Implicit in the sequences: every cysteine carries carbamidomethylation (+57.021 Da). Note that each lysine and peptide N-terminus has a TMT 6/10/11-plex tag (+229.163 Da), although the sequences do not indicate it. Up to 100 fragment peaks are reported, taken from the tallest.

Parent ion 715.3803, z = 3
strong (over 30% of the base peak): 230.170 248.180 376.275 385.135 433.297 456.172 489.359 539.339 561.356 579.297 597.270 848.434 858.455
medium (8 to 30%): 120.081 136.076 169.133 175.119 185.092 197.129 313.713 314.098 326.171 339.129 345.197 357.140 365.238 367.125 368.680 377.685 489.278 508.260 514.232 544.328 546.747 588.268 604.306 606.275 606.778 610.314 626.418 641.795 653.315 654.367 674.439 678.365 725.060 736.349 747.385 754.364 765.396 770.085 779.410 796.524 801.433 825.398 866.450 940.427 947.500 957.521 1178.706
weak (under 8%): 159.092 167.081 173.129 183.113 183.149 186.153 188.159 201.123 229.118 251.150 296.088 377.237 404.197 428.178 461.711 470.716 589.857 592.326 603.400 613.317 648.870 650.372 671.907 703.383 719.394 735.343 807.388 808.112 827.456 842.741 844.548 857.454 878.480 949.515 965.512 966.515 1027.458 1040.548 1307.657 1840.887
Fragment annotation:
ion	m/z
y1	376.28
y2	433.30
y3	561.36
y4	674.44
y6	844.55
b1	377.24
b3	653.32
b4	754.36
b5	825.40
b6	940.43
b7	1027.46
y3-NH3	544.33
b4-H2O	736.35
b5-H2O	807.39
F immonium	120.08
whole tag	230.17
Peptide call: FM[Oxidation]ETADSTTAAVLQGK - 0.99
Theoretical neutral mass: 2143.1237 Da; Error: -2.1 ppm; Share of listed intensity explained: 28%; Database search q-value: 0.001; From protein: Microtubule-actin cross-linking factor 1, isoforms 1/2/3/4/5 (MACF1, Q9UPN3); Residues the ladder does not order: M2-E3, T8-A10, A11-V12

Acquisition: The sample was prepared from Homo sapiens. The sample: material: lung tissue; clinical group: never-smoker lung adenocarcinoma without EGFR or ALK alteration; extract: tryptic peptides, high-pH reversed-phase fraction, global proteome; fraction: 18. Proteins were digested with trypsin. The instrument in this experiment was Q Exactive; ions were fragmented by HCD.